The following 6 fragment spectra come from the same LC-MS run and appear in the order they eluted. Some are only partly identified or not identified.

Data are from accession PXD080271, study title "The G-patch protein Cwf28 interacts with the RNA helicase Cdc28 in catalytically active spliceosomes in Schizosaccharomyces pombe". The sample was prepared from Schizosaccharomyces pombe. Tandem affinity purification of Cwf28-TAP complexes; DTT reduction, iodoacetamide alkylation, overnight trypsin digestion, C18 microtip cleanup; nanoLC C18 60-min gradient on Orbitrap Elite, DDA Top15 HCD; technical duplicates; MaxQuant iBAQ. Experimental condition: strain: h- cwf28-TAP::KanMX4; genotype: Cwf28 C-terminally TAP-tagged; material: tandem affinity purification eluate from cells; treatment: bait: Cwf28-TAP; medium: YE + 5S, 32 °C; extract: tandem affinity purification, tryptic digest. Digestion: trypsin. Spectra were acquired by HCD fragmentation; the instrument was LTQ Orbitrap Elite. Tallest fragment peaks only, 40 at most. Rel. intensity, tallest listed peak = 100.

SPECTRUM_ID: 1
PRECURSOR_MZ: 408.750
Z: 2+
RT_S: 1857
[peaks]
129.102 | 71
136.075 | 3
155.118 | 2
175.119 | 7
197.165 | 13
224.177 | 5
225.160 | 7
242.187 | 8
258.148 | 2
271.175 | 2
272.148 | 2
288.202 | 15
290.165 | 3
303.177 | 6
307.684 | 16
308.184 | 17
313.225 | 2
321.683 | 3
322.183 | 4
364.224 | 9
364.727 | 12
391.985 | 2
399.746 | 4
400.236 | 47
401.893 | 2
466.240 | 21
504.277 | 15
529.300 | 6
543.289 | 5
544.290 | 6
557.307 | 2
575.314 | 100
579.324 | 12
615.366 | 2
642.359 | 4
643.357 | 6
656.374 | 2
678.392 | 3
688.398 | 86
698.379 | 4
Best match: KLASELR (confidence 99%)
Fragment assignments: 575.314: y5, 688.398: y6, 400.236: precursor-NH3++, 288.202: y2, 504.277: y4, 242.187: b2, 225.160: b2-NH3, 175.119: y1, 529.300: b5, 224.177: b2-H2O, 399.746: precursor-H2O++, 313.225: b3, 557.307: y5-H2O, 271.175: y2-NH3
Looks chimeric with: RKEEVLYQR/3 at m/z 407.56, with 303.177: y2, 466.240: y3, 543.289: b4, 579.324: y4, 642.359: b5, 678.392: y5

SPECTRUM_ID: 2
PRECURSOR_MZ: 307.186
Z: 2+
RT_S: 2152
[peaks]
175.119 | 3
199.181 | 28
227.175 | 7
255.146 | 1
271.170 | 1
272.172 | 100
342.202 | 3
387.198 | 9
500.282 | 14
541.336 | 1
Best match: unassigned

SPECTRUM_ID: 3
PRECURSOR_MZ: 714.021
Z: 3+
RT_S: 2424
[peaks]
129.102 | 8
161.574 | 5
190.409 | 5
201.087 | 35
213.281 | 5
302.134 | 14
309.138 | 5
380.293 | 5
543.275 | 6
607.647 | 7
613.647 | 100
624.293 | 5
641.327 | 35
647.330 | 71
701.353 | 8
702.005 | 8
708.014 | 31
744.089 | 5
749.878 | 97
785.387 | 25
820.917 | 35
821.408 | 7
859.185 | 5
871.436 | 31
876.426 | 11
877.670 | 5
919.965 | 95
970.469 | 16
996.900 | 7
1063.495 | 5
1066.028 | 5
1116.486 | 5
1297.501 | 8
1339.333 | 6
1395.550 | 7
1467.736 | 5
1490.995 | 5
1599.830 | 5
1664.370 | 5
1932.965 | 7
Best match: AETPTAAPPQISEEEASQRK (confidence 90%)
Fragment assignments: 613.647: y17+++, 749.878: y13++, 919.965: y17++, 647.330: y18+++, 201.087: b2, 820.917: y15++, 871.436: y16++, 708.014: precursor-H2O+++, 785.387: y14++, 302.134: b3, 129.102: y1-H2O, 701.353: y12++, 1063.495: y9, 624.293: b7-H2O

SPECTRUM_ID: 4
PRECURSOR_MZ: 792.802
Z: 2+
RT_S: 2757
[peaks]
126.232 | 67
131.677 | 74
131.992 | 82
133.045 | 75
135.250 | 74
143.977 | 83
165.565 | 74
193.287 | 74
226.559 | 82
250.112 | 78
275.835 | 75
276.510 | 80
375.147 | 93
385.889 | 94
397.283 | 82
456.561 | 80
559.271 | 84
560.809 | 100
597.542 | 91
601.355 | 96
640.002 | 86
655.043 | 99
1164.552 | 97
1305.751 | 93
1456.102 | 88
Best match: no reliable match

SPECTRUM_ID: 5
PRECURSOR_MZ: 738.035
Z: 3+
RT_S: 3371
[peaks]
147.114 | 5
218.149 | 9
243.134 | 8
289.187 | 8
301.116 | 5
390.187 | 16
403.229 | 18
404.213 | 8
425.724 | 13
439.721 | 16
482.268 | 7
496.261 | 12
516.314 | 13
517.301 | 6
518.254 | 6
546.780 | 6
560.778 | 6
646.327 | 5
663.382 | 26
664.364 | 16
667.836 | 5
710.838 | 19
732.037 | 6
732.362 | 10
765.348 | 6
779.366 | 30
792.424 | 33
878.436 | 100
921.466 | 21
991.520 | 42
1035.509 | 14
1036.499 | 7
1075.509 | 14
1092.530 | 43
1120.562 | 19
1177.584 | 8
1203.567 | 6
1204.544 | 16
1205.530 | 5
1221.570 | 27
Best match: LGEHNIDVLEGNEQFINAAK via the M+1 peak (confidence 90%)
Fragment assignments: 878.436: b8, 991.520: b9, 779.366: b7, 663.382: y6, 710.838: b13++, 1120.562: b10, 403.229: y4, 439.721: b8++, 390.187: b7++, 516.314: y5, 496.261: b9++, 218.149: y2, 1177.584: b11, 243.134: internal LE, 289.187: y3, 1203.567: y11-NH3, 301.116: internal EGN, 147.114: y1

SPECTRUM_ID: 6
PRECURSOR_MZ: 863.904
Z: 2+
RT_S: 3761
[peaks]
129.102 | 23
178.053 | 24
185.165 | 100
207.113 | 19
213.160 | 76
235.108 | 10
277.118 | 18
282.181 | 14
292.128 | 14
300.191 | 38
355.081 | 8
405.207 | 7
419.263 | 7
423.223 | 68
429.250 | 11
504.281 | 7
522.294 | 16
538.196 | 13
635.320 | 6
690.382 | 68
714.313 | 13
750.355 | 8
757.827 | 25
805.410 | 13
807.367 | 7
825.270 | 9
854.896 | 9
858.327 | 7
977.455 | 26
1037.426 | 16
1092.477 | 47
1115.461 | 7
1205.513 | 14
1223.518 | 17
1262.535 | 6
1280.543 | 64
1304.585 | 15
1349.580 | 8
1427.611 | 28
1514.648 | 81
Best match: no peptide assigned